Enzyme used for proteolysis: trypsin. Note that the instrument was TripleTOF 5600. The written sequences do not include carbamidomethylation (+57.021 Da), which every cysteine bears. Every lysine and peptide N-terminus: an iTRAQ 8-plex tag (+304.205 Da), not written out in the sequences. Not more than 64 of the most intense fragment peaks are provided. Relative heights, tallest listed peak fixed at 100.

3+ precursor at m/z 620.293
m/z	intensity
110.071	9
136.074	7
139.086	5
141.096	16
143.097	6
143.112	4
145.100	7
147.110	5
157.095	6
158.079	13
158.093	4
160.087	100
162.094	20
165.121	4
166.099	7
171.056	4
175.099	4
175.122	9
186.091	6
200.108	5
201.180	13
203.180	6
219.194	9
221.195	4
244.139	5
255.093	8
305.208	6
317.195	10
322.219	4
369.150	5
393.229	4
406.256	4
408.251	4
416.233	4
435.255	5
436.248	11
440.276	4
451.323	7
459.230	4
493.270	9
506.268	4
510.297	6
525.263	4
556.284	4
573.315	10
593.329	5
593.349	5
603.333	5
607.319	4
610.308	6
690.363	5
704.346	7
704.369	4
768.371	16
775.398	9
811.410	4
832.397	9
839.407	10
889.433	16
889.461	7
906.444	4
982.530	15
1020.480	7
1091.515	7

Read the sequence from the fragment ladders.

The precursor is at m/z 620.293, its charge is 3+, and its neutral mass is 1857.857 Da.

y ions in order from the C-terminus, measured from water plus a proton (19.018):
y1 175.122: +156.104 = R
y ion 573.315: +398.193 = a stretch of undetermined residues
y ion 704.346: +131.031 = M
y ion 775.398: +71.052 = A
y ion 889.433: +114.035 = maybe N, or G + G
y ion 1020.480: +131.047 = M
y ion 1091.515: +71.035 = A
Subtract the last y ion from the whole peptide (MH+): 767.35 = a stretch of undetermined residues

b ladder from the N-terminus, baseline proton = 1.007:
b1 436.248: +435.241 = M with the terminal +304.21
b2 493.270: +57.022 = G
b4 768.371: +275.101 = tentatively M(+15.99) + Q, order unknown
b5 839.407: +71.036 = A

Sequence with mass gaps: MG[gap 275.101]AM[gap 114.035]AM[gap 398.193]R.

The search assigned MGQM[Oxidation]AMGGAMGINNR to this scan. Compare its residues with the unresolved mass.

The gap of 275.101 is QM[Oxidation], calculated 275.094.
The gap of 114.035 is GG, calculated 114.043.
The gap of 398.193 is GINN, calculated 398.191.
Its calculated mass is 1857.862 Da, and the precursor gives 1857.857.

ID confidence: fairly high
Other contenders: M[Oxidation]GQMAMGGAMGINNR, very low
Fragment matches, assuming the first: 175.122 y1+ +R, 573.315 y5+, 704.346 y6+ +M, 775.398 y7+ +A, 832.397 y8+ +G, 889.433 y9+ +G, 1020.480 y10+ +M, 1091.515 y11+ +A, 436.248 b1+ +M, 493.270 b2+ +G, 768.371 b4+ +QM[Oxidation], 839.407 b5+ +A, 158.093 y1-NH3+, 556.284 y5-NH3+, 603.333 b3-H2O+, 704.369 b4-CH4SO+, 408.251 a1+, 593.329 a3+, 811.410 a5+